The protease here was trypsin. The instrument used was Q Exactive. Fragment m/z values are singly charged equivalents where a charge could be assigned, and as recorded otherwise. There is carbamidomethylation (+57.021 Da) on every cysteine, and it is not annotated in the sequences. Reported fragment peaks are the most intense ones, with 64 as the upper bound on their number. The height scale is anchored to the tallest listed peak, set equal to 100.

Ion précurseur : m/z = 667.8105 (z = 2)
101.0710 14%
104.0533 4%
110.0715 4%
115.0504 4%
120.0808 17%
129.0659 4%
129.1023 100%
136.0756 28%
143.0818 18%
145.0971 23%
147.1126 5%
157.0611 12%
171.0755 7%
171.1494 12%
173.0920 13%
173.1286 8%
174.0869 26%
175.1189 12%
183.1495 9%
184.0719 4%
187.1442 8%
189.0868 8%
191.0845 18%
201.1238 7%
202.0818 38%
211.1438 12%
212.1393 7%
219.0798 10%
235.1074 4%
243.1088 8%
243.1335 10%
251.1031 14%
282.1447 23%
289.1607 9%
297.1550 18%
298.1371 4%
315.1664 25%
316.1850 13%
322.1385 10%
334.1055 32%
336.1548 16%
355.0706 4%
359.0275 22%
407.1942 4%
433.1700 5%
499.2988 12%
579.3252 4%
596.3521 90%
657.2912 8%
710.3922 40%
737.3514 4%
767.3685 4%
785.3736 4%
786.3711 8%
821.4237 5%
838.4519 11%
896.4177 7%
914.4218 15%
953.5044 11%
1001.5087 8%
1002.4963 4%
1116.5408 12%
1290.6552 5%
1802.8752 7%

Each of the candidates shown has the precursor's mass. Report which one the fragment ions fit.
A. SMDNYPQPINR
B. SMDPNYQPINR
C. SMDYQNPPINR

C
Matched b and y ions stand at 7 for A, 7 for B and 10 for C.

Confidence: confident, 99%
Marked peaks: 596.35 y5, 710.39 y6, 334.11 b3, 136.08 Imm-Y, 191.08 a2, 101.07 Imm-Q, 499.30 y4, 175.12 y1, 1116.54 y9, 838.45 y7, 219.08 b2, 289.16 y2, 1001.51 y8, 821.42 y7-NH3, 579.33 y5-NH3, 104.05 Imm-M